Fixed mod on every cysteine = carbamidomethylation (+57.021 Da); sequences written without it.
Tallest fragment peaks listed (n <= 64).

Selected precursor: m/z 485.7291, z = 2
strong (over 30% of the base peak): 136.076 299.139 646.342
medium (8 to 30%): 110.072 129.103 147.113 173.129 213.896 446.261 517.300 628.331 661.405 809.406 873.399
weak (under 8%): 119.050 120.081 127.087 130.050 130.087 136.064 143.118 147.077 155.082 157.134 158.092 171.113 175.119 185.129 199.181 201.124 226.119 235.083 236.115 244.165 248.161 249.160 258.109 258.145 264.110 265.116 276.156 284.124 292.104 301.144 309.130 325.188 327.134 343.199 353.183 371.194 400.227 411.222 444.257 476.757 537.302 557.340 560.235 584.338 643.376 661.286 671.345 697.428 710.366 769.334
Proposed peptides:
1. PGEEFYTK - leaning
Measured neutral mass: 969.444 Da
Assignments:
mz,ion
147.11,y1
248.16,y2
411.22,y3
873.40,y7
155.08,b2
284.12,b3
560.24,b5
129.10,y1-H2O
130.09,y1-NH3
127.09,a2
120.08,F immonium
136.08,Y immonium

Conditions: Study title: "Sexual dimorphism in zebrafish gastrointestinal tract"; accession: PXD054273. The sample originates from Danio rerio. GI tract homogenized in 1% SDS with sonication; proteins run ~2 cm into 12% SDS-PAGE, in-gel reduction, alkylation and trypsin digestion; peptides extracted with formic acid/acetonitrile; label-free LC-MS/MS on Q Exactive HF. Sample details: material: gastrointestinal tract. The proteins were cleaved with trypsin. Fragmentation: HCD; instrument: Q Exactive HF.